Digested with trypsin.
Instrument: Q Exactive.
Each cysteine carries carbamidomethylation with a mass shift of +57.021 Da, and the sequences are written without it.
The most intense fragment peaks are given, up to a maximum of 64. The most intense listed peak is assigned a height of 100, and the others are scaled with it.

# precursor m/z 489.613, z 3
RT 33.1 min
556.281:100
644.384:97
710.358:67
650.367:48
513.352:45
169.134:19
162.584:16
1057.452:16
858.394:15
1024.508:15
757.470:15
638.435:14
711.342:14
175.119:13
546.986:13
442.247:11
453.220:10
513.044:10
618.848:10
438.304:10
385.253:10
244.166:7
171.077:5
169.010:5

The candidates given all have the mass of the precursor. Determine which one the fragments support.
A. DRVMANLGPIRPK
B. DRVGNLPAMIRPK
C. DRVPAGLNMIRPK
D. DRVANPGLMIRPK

Choose D, DRVANPGLMIRPK. Count of matched b and y ions: 2 for A, 3 for B, 3 for C and 7 for D.

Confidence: 0.99
What each peak is: 244.166: y2+, 513.352: y4+, 644.384: y5+, 757.470: y6+, 442.247: b4+, 556.281: b5+, 710.358: b7+